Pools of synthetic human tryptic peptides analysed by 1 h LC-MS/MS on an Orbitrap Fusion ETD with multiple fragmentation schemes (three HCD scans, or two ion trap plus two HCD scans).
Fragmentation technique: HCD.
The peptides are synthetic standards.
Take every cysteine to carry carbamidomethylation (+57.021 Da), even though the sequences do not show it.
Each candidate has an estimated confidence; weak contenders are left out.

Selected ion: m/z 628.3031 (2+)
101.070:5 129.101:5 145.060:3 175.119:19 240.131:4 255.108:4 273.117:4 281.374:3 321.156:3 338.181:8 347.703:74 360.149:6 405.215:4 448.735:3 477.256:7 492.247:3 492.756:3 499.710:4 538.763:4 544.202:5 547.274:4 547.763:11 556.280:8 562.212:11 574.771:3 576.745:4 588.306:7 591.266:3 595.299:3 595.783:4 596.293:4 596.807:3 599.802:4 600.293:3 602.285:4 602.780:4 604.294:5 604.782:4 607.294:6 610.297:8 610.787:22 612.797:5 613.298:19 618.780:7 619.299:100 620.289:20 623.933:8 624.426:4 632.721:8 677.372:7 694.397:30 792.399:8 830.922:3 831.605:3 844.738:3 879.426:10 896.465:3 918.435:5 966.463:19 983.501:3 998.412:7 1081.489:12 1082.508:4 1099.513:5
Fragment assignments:
- y_1 +R, 175.119
- y_2 +Y, 338.181
- y_5 +SIR, 694.397
- y_5^2, 347.703
- y_6^2 +D, 405.215
- y_7 +S, 896.465
- y_7^2, 448.735
- y_8 +S, 983.501
- y_8^2, 492.247
- y_9^2 +Q, 556.280
- y_10^2 +S, 599.802
- b_2 +GS, 145.060
- b_3 +Q, 273.117
- b_4 +S, 360.149
- b_6 +SD, 562.212
- b_9 +SIR, 918.435
- b_10 +Y, 1081.489
- y_2-17, 321.156
- y_3-17, 477.256
- y_5-17, 677.372
- y_6-17, 792.399
- y_7-17, 879.426
- y_8-17, 966.463
- y_9-18^2, 547.274
- y_9-17^2, 547.763
- b_3-18, 255.108
- b_6-18, 544.202
- precursor-18^2, 619.299
- immonium Q, 101.070
Rank 1: GSQSSDSIRYR (99%)
Mods: none | Monoisotopic mass: 1254.5953 Da | Precursor mass error: -2.9 ppm | Explained intensity: 65% | Cleavages seen: 8 of 10 | Neutral mass: 1254.592 Da | Order not fixed by the main ion series: S7-R9